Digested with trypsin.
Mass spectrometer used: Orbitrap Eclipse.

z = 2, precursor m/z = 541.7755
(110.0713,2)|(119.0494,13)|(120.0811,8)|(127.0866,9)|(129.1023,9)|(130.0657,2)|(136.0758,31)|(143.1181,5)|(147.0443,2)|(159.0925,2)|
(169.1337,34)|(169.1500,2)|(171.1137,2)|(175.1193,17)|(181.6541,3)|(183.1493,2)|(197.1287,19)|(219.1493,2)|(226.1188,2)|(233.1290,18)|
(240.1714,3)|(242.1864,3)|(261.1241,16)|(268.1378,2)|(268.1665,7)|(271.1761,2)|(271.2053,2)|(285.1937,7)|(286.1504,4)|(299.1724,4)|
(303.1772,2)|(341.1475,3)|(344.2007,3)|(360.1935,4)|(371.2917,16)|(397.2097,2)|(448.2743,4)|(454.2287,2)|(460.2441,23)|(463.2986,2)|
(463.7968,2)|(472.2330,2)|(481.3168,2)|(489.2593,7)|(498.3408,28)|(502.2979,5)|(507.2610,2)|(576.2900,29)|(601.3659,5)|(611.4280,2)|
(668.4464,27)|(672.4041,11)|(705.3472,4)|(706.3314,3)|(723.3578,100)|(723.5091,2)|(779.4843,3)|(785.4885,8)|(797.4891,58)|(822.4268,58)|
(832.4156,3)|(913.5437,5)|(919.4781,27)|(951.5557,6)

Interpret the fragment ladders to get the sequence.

With a charge of 2+, the precursor at m/z 541.7755 amounts to 1081.536 Da as a neutral molecule.

y ladder (C-terminus first), start = water + proton (19.018):
y1 175.1193: +156.1015 = R
y2 303.1772: +128.0579 = Q
y3 489.2593: +186.0821 = W
y4 576.2900: +87.0307 = S
y5 723.3578: +147.0678 = F
y6 822.4268: +99.0690 = V
y7 919.4781: +97.0513 = P
Gap between the last y ion and the whole peptide (MH+): 163.07 = Y

The b series is read from the N-terminus and starts from a proton (1.007):
b2 261.1241: +260.1168 = maybe L/I + M(+15.99), or P + Y; order not shown
b3 360.1935: +99.0694 = V
b4 507.2610: +147.0675 = F

Match = YPVFSWQR, mass (calc.) = 1081.535 Da.

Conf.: secure, 99%
Ion assignments:
175.1193 y_1
303.1772 y_2
489.2593 y_3
576.2900 y_4
723.3578 y_5
822.4268 y_6
919.4781 y_7
460.2441 y_7^2+
261.1241 b_2
360.1935 b_3
507.2610 b_4
286.1504 y_2-NH3
472.2330 y_3-NH3
705.3472 y_5-H2O
706.3314 y_5-NH3
233.1290 a_2
169.1337 PV-CO internal
197.1287 PV internal
120.0811 F immonium
136.0758 Y immonium
159.0925 W immonium
Another precursor seems to contribute: AVQLAVLVDR, 2+, precursor 542.33. Ions: b_2 171.1137, b_3 299.1724, y_4 502.2979, y_5 601.3659, y_6 672.4041, y_7 785.4885, y_8 913.5437